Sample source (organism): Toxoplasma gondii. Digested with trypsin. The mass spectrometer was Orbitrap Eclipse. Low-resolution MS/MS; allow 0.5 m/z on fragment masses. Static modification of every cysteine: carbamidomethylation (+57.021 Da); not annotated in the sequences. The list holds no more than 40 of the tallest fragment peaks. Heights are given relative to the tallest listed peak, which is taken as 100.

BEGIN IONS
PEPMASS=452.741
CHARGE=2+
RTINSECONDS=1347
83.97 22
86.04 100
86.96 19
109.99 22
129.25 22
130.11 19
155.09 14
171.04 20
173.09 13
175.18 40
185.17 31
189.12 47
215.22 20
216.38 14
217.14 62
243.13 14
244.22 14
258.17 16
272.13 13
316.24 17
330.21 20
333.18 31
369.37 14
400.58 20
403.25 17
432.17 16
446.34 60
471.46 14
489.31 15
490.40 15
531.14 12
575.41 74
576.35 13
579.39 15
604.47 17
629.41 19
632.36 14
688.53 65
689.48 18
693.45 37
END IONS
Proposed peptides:
1. SEIEISAR, probability 99%
Elemental formula: C37H65N11O15; Calculated monoisotopic mass: 903.4662 Da; Explained intensity: 52%; Backbone bonds with an ion: 5 of 7; Protein: IQ calmodulin-binding motif domain-containing protein (TGME49_285150, S8GGF3); Residues: 364-371; Taxon: Toxoplasma gondii; Neutral mass: 903.467 Da; Order not shown by the fragments: S1-E2, S6-A7
Ions assigned: 86.04 -> immonium L/I, 575.41 -> y5, 688.53 -> y6, 217.14 -> b2, 446.34 -> y4, 189.12 -> a2, 175.18 -> y1, 333.18 -> y3, 330.21 -> b3, 689.48 -> y6 isotope, 316.24 -> y3-NH3, 576.35 -> y5 isotope